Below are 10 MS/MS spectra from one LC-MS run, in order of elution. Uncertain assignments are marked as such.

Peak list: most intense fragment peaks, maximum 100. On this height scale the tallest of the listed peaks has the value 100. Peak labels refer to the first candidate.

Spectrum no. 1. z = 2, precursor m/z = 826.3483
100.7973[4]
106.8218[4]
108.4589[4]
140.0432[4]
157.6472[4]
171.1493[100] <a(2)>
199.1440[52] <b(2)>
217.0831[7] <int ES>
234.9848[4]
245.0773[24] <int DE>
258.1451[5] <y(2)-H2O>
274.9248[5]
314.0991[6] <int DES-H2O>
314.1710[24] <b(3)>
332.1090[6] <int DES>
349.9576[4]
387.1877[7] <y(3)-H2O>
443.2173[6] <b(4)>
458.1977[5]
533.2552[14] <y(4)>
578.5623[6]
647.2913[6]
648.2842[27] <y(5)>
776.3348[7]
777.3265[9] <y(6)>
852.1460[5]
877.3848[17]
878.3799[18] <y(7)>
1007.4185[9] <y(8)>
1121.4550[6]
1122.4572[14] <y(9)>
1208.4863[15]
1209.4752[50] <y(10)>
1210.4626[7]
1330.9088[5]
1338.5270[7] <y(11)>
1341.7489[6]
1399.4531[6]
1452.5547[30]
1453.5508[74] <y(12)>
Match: VVDESDETEN[Deamidated]QEEK 95%

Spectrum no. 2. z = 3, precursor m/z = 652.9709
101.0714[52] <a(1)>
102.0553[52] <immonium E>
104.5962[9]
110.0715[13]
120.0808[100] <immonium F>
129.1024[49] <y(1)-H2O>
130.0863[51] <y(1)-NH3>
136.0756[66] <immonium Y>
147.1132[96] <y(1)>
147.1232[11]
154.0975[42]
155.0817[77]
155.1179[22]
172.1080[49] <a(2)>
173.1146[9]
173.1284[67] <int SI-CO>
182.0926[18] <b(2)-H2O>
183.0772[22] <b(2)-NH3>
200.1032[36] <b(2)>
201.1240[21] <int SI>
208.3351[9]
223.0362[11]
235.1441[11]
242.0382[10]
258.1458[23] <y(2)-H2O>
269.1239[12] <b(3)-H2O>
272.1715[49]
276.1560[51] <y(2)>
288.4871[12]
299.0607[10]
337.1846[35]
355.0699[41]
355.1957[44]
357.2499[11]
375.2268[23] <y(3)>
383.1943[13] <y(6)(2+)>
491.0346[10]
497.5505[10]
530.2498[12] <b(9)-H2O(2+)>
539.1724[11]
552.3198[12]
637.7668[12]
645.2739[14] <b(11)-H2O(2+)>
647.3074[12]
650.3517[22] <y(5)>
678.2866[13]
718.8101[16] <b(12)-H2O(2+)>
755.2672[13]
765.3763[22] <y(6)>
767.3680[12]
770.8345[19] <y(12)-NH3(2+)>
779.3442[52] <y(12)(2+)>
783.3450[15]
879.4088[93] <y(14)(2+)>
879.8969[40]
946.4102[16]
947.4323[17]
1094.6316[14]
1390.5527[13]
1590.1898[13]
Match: QASIYRDENDDFQVEK 90%

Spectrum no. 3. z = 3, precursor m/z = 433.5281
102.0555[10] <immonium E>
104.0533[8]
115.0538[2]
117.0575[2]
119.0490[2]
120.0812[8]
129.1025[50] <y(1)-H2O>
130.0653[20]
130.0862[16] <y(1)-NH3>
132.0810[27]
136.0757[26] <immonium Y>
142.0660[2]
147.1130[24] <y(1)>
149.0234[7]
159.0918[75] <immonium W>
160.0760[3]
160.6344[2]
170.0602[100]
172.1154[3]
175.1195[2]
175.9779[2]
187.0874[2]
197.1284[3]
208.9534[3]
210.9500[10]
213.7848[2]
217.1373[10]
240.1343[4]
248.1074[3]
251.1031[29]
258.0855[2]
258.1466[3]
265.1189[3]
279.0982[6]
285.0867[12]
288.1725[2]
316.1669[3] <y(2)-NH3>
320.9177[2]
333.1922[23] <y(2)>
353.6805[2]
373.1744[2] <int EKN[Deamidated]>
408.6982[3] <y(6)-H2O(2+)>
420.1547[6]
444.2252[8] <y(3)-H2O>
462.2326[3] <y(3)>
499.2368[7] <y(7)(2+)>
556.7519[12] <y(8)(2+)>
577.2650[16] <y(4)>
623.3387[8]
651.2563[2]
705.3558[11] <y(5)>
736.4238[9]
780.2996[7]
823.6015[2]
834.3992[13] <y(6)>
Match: WDYEKN[Deamidated]EWK 99%

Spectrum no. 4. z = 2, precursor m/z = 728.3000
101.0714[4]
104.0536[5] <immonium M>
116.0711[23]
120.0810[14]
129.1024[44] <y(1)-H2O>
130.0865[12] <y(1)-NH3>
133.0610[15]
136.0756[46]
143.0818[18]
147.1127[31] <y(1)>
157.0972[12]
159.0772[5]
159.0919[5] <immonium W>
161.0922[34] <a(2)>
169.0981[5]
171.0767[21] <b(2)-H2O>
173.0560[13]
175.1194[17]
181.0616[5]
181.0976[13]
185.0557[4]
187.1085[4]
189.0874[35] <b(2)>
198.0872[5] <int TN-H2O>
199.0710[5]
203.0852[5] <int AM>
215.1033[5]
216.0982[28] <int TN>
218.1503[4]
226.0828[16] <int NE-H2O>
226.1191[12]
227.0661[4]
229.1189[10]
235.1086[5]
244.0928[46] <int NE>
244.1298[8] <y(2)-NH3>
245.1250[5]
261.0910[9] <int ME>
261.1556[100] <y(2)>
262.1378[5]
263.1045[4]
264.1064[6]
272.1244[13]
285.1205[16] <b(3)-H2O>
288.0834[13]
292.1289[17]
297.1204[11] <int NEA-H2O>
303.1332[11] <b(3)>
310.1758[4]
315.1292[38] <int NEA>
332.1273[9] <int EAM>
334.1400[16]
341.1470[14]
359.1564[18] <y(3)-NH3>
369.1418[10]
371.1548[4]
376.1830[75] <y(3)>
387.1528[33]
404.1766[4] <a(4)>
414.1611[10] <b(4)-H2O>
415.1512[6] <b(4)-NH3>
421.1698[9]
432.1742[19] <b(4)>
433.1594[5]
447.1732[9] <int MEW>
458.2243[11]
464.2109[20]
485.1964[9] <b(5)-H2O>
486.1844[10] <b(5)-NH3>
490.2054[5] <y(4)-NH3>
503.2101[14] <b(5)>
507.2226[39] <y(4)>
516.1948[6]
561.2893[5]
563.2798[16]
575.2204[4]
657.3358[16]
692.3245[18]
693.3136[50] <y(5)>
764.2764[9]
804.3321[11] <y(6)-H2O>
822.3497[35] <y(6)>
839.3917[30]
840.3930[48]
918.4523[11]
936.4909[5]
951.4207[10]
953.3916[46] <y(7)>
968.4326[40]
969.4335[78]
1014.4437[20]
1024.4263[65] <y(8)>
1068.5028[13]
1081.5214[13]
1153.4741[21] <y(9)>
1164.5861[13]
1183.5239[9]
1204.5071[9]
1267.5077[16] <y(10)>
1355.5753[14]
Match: STNEAMEWMN[Deamidated]NK 75% or STNEAMEWMNN[Deamidated]K 25%
Too few site-determining ions to place the modification firmly.
Likely interfering peptide: VGDDVEFEVSSDR, charge 2, m/z 727.32; its peaks: b(2) 157.0972, y(1) 175.1194, b(3) 272.1244, b(4) 387.1528, y(4) 464.2109, y(5) 563.2798, y(6) 692.3245, y(7) 839.3917, y(8) 968.4326

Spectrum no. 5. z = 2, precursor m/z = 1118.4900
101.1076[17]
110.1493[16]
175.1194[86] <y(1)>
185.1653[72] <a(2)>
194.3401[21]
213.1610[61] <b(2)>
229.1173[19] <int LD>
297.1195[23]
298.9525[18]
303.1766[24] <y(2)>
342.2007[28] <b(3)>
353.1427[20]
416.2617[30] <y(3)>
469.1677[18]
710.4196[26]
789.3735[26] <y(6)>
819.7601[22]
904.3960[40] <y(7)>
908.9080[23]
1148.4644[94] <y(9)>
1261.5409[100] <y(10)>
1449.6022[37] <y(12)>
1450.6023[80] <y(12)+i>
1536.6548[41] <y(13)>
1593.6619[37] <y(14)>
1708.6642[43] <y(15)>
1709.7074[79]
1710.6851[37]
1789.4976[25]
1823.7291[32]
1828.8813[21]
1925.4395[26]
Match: VLEANDGSGMLDEDEEDLQR isolated at M+1 80% or VLEAN[Deamidated]DGSGMLDEDEEDLQR 5%
Either deamidation, or the instrument picked a heavier isotope.

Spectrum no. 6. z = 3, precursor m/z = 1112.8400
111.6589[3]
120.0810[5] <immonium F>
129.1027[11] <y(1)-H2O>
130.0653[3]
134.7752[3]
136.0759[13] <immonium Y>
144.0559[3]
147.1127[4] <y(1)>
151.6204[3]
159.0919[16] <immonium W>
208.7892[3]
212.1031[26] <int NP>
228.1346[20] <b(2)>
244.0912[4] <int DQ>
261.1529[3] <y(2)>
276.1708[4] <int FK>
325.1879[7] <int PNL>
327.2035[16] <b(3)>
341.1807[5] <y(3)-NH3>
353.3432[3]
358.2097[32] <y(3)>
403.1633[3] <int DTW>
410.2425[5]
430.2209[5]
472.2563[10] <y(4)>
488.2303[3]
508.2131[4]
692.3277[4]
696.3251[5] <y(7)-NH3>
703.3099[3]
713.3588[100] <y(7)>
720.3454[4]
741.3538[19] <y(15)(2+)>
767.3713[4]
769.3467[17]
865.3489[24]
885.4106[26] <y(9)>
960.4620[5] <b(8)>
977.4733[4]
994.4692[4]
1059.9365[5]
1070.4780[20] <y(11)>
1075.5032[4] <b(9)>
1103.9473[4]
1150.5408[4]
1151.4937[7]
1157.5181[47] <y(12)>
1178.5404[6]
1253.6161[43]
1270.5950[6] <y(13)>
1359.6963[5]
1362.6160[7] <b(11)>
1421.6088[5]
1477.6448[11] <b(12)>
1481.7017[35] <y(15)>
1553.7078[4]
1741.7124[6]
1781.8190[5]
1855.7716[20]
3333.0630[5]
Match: LNVFKN[Deamidated]DQDTWDYTNPNLSGQGDPGSNPNK 60% or LNVFKNDQ[Deamidated]DTWDYTNPNLSGQGDPGSNPNK 35%
Too few site-determining ions to place the modification firmly.

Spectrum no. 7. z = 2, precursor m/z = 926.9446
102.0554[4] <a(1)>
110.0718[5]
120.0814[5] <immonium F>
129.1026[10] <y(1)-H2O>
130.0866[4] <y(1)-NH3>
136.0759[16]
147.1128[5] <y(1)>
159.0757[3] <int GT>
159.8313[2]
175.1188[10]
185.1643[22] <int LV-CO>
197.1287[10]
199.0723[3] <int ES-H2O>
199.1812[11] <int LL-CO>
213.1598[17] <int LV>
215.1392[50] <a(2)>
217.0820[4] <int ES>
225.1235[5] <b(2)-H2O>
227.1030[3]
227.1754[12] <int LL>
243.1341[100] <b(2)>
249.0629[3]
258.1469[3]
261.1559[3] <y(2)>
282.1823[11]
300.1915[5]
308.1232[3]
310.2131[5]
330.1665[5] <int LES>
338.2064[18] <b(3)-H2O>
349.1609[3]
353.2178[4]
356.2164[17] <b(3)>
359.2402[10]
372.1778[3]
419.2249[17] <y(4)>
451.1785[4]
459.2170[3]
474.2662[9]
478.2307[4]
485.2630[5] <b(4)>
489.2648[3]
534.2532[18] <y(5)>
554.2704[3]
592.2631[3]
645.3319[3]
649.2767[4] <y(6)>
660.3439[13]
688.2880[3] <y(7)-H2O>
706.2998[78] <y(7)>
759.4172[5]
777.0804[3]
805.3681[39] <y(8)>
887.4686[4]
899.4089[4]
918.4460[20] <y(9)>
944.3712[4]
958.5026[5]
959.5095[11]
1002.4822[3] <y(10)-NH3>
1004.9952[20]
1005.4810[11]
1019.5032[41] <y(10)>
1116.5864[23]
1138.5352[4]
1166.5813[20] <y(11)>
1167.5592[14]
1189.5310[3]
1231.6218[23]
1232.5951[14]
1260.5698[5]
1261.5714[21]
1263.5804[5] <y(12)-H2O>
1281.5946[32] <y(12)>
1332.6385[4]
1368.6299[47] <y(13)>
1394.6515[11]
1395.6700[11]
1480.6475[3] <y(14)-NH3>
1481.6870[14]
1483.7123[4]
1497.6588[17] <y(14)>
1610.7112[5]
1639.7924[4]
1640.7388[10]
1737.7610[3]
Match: ELLESN[Deamidated]FTLVGDDGTNK 99%

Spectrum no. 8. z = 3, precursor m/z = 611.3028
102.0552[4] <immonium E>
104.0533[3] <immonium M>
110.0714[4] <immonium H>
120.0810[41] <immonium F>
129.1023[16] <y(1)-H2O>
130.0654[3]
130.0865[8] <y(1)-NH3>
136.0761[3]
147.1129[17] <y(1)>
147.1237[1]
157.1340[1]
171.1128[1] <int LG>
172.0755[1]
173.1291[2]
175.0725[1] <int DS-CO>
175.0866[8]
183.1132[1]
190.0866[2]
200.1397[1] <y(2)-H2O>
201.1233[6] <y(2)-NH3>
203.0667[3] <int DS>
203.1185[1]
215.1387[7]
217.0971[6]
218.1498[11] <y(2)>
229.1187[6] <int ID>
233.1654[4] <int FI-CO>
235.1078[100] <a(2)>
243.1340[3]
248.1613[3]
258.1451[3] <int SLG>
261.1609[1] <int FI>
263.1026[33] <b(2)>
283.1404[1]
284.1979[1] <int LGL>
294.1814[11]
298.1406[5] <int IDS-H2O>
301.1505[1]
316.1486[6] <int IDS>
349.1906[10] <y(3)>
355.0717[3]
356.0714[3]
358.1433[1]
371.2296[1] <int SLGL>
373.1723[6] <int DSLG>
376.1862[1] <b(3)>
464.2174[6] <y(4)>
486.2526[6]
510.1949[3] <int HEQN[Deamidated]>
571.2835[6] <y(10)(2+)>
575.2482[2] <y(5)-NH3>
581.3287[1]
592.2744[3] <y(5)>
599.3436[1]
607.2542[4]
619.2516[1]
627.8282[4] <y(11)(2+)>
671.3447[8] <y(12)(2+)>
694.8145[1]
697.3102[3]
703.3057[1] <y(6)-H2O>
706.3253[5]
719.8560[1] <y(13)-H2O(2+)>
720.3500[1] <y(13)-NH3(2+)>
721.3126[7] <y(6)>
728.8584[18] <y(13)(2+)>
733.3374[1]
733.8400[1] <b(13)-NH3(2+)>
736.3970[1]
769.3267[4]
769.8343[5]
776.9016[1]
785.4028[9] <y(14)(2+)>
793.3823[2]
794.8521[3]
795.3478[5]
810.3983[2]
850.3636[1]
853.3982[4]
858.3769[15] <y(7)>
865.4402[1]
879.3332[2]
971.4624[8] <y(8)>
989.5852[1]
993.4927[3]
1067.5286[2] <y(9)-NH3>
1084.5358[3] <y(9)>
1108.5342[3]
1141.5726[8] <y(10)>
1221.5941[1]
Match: DFIDSLGLLHEQN[Deamidated]MAK 98%

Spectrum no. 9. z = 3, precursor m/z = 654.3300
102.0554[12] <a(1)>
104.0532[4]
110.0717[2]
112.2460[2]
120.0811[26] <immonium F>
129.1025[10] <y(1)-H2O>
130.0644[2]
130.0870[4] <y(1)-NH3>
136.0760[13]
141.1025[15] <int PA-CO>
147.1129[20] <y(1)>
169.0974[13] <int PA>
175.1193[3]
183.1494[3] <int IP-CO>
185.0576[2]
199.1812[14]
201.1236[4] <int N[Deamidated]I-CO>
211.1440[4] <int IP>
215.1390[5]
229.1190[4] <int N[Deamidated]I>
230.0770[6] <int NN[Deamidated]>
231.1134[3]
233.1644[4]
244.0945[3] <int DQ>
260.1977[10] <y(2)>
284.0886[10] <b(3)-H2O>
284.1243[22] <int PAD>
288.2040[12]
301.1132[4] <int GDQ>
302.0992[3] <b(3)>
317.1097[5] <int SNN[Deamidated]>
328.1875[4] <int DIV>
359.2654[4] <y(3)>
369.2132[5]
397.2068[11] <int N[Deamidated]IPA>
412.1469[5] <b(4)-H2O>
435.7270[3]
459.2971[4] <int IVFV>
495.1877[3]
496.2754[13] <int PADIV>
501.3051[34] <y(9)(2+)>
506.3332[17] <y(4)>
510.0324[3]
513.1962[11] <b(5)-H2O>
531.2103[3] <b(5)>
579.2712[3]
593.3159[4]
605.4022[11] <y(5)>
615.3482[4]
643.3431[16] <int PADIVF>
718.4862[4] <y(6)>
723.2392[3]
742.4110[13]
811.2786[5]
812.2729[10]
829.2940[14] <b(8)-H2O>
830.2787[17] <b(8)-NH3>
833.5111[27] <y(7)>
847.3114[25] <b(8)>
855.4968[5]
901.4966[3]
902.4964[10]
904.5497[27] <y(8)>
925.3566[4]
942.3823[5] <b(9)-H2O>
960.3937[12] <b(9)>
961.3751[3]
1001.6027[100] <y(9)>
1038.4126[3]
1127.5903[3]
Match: EGDQTSNN[Deamidated]IPADIVFVLK 65% or EGDQTSN[Deamidated]NIPADIVFVLK 25%
Too few site-determining ions to place the modification firmly.

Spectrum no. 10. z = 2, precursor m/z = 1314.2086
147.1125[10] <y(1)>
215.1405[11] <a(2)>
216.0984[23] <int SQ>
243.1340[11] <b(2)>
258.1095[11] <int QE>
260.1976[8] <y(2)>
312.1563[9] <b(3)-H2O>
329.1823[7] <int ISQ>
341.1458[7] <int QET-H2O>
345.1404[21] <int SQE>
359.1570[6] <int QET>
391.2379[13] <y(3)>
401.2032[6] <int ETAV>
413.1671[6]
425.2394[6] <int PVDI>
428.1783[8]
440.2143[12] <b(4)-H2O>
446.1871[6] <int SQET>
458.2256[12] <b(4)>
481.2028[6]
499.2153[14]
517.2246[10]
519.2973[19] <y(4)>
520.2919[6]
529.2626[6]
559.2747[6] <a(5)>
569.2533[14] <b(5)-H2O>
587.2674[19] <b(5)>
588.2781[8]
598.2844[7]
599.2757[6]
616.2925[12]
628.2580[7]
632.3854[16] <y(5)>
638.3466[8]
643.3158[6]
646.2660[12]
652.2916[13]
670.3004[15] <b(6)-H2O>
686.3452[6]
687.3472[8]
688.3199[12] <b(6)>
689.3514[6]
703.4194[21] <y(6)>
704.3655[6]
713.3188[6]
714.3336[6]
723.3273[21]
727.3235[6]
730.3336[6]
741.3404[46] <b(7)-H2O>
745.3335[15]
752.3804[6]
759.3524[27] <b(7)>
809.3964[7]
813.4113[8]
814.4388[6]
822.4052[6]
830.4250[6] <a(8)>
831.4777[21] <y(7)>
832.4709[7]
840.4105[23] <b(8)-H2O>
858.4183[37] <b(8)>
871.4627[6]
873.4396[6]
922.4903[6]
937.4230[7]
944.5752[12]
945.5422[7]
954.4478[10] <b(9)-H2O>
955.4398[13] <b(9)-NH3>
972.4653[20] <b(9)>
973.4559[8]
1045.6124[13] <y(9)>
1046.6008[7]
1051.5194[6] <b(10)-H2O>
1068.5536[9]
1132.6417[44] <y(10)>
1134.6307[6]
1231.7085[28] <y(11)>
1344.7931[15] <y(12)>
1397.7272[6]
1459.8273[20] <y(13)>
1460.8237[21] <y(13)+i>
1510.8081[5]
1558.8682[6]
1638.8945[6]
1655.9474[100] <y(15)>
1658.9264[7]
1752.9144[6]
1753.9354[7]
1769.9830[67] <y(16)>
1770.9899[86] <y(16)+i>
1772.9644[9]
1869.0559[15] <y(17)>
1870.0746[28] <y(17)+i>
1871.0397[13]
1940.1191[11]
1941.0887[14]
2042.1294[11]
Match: EISQETAVNPVDIVSTLQALQMLK 99%

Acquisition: Species sampled: Homo sapiens. Protease for the digest: trypsin. Peptide fragmentation: HCD.